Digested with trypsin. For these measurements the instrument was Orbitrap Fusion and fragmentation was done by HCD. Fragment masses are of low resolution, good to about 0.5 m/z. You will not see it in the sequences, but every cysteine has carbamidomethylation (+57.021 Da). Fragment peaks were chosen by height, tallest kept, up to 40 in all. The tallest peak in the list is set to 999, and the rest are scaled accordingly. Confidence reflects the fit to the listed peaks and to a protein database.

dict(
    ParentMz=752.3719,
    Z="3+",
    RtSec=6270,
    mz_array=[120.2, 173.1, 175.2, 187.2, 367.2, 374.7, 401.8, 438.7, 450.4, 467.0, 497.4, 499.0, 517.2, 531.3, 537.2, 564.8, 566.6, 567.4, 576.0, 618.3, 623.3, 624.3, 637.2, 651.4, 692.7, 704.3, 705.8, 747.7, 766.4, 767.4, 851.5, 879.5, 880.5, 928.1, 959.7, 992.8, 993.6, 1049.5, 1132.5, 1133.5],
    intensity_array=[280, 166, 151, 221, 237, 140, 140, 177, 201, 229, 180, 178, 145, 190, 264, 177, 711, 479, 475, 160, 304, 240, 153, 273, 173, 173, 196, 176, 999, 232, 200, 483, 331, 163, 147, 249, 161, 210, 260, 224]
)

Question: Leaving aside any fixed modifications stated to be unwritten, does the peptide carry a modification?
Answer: No reportable modification.

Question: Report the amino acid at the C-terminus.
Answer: Residue: arginine (R).

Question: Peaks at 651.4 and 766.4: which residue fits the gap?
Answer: Observed 115.0, residue mass 115.0, matched to aspartate (D).

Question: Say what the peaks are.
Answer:
175.2 → y1+
450.4 → y4+
537.2 → y5+
651.4 → y6+
766.4 → y7+
879.5 → y8+
992.8 → y9+
851.5 → b7+
1049.5 → b9+
576.0 → b10++
618.3 → b5-NH3+
1132.5 → b10-H2O+
623.3 → b11-H2O++
120.2 → imm. F
767.4 → y7+ isotope
880.5 → y8+ isotope
1133.5 → b10-H2O+ isotope

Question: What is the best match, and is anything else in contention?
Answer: DTDFRDTVVTLLLDNSGSMR, 0.99

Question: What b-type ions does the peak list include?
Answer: b7, b9 and b10.